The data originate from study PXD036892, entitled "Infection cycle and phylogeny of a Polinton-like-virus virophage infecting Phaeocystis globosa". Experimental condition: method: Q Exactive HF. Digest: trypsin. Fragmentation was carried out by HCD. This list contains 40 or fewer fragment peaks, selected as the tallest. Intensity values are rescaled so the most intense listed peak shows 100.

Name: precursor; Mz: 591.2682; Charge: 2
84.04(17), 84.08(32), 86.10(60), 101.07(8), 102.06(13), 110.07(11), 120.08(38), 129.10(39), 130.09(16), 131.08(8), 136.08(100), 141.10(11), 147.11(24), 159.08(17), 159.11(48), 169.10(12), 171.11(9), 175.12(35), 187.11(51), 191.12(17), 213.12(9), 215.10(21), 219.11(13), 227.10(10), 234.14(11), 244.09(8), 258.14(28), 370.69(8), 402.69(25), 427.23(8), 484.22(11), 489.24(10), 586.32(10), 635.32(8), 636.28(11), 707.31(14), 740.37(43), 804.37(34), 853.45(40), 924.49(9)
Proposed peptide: DVYPAM[Oxidation]AAGDR
Confidence: 99%
Mass error: +3.0 ppm
Cleavages seen: 6 of 10
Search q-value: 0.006
Source protein: WW domain-containing protein (PANT1444_LOCUS12723, A0A7S0HP85)
Residues whose order the peaks leave open: D1-V2, A7-D10
Fragment annotation:
y1: 175.12
y5: 489.24
y6: 636.28
y7: 707.31
y8: 804.37
y8^2: 402.69
y9^2: 484.22
b2: 215.10
y8-CH4SO: 740.37
y8-CH4SO^2: 370.69
a2: 187.11
internal AGD: 244.09
Y immonium: 136.08